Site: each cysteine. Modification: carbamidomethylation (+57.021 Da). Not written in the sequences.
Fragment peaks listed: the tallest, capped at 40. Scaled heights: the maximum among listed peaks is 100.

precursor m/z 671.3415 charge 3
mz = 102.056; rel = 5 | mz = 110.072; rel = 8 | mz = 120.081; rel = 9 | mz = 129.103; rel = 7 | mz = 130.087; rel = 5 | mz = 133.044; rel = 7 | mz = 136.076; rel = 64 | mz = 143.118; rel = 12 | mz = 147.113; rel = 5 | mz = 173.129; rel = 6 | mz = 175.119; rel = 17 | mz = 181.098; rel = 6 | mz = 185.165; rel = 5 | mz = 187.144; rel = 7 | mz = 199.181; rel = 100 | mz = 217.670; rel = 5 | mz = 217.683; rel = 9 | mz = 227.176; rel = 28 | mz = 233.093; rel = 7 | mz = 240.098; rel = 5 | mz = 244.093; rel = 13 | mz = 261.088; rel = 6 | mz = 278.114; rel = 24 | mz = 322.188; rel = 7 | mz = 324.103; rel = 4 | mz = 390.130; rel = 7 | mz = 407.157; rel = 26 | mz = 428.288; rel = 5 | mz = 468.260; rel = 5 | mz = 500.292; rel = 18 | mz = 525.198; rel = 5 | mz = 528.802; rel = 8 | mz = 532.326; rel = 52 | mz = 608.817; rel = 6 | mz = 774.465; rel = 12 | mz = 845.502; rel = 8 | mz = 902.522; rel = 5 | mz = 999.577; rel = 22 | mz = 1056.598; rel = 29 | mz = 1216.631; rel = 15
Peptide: LIYNEYCGPGAK(+114.04)PLFR [very high, 99%]
Modifications: a diglycine remnant of ubiquitin on K12
Elemental formula: C92H138N24O25S
Calculated mass: 2010.9986 Da
Mass error: +2.0 ppm
Intensity explained: 82%
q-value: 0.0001
Protein's organism: Homo sapiens
Measured neutral mass: 2011.003 Da
Stretches of unproven order: Y3-Y6, P13-L14
Fragment assignments:
102.056	imm(E)
120.081	imm(F)
133.044	imm(C(cam))
136.076	imm(Y)
175.119	y1+
199.181	a2+
227.176	b2+
244.093	int(NE)
278.114	int(YN)
322.188	y2+
324.103	int(YC)
407.157	int(YNE)
468.260	int(PGAK(+114.04))
500.292	y8++
528.802	y9++
532.326	y4+
608.817	y10++
774.465	y5+
845.502	y6+
902.522	y7+
999.577	y8+
1056.598	y9+
1216.631	y10+

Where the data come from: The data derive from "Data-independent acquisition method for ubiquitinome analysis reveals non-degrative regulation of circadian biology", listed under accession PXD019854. The sample comes from Homo sapiens. Sample details: strain: U2OS; material: cells; treatment: MG132 (proteasome inhibitor); dose: 10 µM; time: 4 h; medium: DMEM with 10% fetal bovine serum; extract: diGly (K-ε-GG) antibody enrichment; fraction: pool P2. Enzyme used for proteolysis: trypsin. Instrument and fragmentation method: Q Exactive, HCD.